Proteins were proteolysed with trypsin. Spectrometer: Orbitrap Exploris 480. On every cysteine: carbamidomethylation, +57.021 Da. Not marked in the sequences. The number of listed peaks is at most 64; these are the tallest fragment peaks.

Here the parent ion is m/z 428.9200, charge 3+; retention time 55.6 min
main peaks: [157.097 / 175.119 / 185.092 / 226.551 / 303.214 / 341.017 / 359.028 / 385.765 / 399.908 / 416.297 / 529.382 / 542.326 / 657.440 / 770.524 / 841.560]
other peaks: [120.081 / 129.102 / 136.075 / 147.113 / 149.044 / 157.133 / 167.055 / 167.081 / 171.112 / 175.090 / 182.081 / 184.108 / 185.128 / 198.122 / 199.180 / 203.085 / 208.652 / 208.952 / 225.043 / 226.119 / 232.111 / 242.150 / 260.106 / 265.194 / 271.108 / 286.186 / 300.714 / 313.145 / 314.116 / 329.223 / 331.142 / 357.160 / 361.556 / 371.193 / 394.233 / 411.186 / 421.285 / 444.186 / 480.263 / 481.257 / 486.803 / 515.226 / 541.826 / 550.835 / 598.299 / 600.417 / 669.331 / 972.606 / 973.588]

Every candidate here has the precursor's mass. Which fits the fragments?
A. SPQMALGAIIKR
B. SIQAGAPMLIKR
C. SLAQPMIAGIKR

A
Ion types: b and y; matched: 20 for A, 6 for B and 6 for C.

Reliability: firm, 99%
Peak annotations: 157.097 -> a2+, 157.133 -> internal AL-CO, 167.081 -> b2-H2O+, 171.112 -> internal LG, 175.090 -> internal MA-CO, 175.119 -> y1+, 185.092 -> b2+, 185.128 -> internal AL, 198.122 -> internal PQ-CO, 203.085 -> internal MA, 208.652 -> y3++, 226.119 -> internal PQ, 232.111 -> internal QM-CO, 242.150 -> internal ALG, 260.106 -> internal QM, 265.194 -> y4++, 286.186 -> y2-NH3+, 300.714 -> y5++, 303.214 -> y2+, 329.223 -> y6++, 331.142 -> internal QMA, 357.160 -> internal PQM, 385.765 -> y7++, 399.908 -> y11+++, 416.297 -> y3+, 421.285 -> y8++, 444.186 -> b4+, 486.803 -> y9++, 515.226 -> b5+, 529.382 -> y4+, 542.326 -> y10-NH3++, 550.835 -> y10++, 598.299 -> internal PQMALG, 600.417 -> y5+, 657.440 -> y6+, 770.524 -> y7+, 841.560 -> y8+, 972.606 -> y9+